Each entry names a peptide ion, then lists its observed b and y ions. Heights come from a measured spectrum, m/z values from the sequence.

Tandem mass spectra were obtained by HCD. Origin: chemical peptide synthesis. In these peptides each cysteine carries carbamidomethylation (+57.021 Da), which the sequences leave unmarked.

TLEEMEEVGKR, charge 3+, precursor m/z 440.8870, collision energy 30
BEGIN PEAKS
175.119/14% y_1+
215.139/100% b_2+
294.677/2% y_5++
359.198/4% y_6++
360.235/9% y_3+
424.718/7% y_7++
459.304/6% y_4+
489.240/10% y_8++
553.761/25% y_9++
588.346/9% y_5+
610.303/5% y_10++
717.389/8% y_6+
848.429/6% y_7+
END PEAKS

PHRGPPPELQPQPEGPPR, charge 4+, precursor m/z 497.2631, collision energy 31
BEGIN PEAKS
175.119/1% y_1+
235.119/2% b_2+
272.172/1% y_2+
273.151/2% b_5++
290.152/1% b_8+++
321.677/7% b_6++
326.674/17% y_6++
369.224/4% y_3+
370.204/4% b_7++
370.533/1% b_10+++
391.220/2% b_3+
426.246/32% y_4+
434.725/34% b_8++
439.230/2% y_8++
448.242/2% b_4+
491.267/39% b_9++
545.294/2% b_5+
555.289/80% y_5+
555.296/80% b_10++
603.823/4% b_11++
642.347/4% b_6+
652.341/100% y_6+
667.852/5% b_12++
868.442/11% b_8+
877.453/3% y_8+
981.526/8% b_9+
1109.585/4% b_10+
END PEAKS

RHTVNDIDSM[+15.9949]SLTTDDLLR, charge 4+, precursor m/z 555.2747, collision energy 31
BEGIN PEAKS
175.119/30% y_1+
247.645/3% b_4++
288.203/7% y_2+
294.167/5% b_2+
304.667/6% b_5++
362.180/49% b_6++
366.698/4% y_6++
395.215/9% b_3+
401.287/15% y_3+
418.722/6% b_7++
476.236/27% b_8++
494.283/12% b_4+
516.314/15% y_4+
519.752/31% b_9++
593.269/16% b_10++
608.326/4% b_5+
631.341/27% y_5+
636.786/19% b_11++
693.328/4% b_12++
723.353/35% b_6+
732.389/59% y_6+
748.369/7% y_13++
833.436/100% y_7+
836.437/11% b_7+
946.520/5% y_8+
951.464/10% b_8+
1033.552/5% y_9+
END PEAKS

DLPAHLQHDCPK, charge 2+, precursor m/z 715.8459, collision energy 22
BEGIN PEAKS
229.118/2% b_2+
244.166/8% y_2+
404.196/12% y_3+
517.745/10% y_8++
519.223/4% y_4+
534.267/6% b_5+
594.267/2% b_10++
601.790/100% y_10++
647.351/5% b_6+
656.282/3% y_5+
658.332/48% y_11++
775.410/3% b_7+
784.341/6% y_6+
897.425/7% y_7+
912.469/2% b_8+
1027.496/10% b_9+
1034.484/6% y_8+
1105.521/3% y_9+
1187.526/9% b_10+
END PEAKS

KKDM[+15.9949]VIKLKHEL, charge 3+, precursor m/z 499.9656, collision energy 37
BEGIN PEAKS
129.102/100% b_2++
132.102/12% y_1+
257.197/6% b_2+
261.145/3% y_2+
372.224/5% b_3+
384.242/4% y_6++
398.203/49% y_3+
526.298/20% y_4+
618.328/9% b_5+
621.350/8% y_10++
639.382/21% y_5+
685.397/16% y_11++
731.412/8% b_6+
767.477/37% y_6+
880.561/11% y_7+
979.630/3% y_8+
END PEAKS